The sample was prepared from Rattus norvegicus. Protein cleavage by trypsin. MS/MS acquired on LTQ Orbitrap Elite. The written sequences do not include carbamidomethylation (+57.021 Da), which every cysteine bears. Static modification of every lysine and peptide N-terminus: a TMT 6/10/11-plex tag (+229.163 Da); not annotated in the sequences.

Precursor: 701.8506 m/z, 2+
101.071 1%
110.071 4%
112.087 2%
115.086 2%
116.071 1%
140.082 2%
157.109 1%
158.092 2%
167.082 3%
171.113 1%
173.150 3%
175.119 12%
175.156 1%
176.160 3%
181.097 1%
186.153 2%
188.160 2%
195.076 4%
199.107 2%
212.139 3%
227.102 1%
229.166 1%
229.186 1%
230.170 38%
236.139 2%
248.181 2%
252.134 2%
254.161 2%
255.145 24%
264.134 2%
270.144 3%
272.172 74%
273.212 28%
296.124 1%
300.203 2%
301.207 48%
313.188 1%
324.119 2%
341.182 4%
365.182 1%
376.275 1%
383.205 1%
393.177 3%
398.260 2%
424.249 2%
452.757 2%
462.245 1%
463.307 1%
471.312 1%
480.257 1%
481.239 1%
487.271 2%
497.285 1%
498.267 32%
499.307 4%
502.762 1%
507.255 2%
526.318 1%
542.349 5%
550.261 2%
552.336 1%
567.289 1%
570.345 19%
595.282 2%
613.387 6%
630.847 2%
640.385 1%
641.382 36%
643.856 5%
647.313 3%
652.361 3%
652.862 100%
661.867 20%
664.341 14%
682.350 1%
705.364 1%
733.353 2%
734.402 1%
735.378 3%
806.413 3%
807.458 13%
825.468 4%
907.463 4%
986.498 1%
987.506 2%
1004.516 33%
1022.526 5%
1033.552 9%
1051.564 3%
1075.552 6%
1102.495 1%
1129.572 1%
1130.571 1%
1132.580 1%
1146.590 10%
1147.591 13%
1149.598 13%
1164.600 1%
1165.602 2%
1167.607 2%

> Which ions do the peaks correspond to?
R-17 immonium 112.087; y1-18 157.109; y1-17 158.092; int PT-28 171.113; y1 175.119; int PT-18 181.097; int PT 199.107; int PE 227.102; intact tag 230.170; int PTA-18 252.134; y2-18 254.161; y2-17 255.145; int PTA 270.144; y2 272.172; a1 273.212; b1 301.207; int PTAA 341.182; y3-18 383.205; b2 398.260; a3 471.312; y4-18 480.257; y4-17 481.239; y4 498.267; b3 499.307; y10-98(2+) 502.762; a4 542.349; b4-18 552.336; y5-98 567.289; b4 570.345; a5 613.387; b5 641.382; precursor-98(2+) 652.862; y6-98 664.341; y7-98 735.378; y8-98 806.413; b7-98 807.458; y9-98 907.463; y10-98 1004.516; b9-98 1033.552; y10 1102.495

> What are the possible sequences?
APTAAPS(ph)PEPR
Estimated confidence: 0.99